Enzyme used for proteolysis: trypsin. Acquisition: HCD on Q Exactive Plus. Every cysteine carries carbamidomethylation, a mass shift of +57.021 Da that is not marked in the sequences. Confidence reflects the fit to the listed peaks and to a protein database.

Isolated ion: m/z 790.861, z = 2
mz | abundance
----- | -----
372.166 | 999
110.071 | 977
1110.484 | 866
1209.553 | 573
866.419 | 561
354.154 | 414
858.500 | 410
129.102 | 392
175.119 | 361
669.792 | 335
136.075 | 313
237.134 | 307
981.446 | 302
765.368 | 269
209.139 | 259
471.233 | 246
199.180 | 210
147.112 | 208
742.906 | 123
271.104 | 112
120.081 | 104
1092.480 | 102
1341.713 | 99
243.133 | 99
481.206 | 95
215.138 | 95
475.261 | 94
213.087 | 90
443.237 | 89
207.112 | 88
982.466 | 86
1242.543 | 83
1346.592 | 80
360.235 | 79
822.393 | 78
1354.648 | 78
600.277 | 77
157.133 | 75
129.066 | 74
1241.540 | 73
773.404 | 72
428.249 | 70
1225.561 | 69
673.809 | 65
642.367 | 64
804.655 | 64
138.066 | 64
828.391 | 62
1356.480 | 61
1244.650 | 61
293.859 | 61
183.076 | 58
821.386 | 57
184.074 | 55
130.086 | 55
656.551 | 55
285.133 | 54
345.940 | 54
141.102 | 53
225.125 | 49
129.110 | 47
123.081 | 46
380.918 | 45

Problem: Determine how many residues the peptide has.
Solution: It has 13 residues.

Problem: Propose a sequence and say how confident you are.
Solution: SFHVEDTPVCFSR
Confidence in the match: 0.99
Not ruled out: nothing close

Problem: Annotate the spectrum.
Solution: 175.119 [y1], 765.368 [y6], 866.419 [y7], 981.446 [y8], 1110.484 [y9], 1209.553 [y10], 673.809 [y11²⁺], 372.166 [b3], 471.233 [b4], 600.277 [b5], 1092.480 [y9-H2O], 354.154 [b3-H2O], 207.112 [a2], 443.237 [a4], 209.139 [HV-CO internal], 237.134 [HV internal], 285.133 [FH internal], 481.206 [HVED internal], 110.071 [H immonium], 120.081 [F immonium]

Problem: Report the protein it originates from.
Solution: Adenomatous polyposis coli protein (Apc, Q61315), residues 2010 to 2022.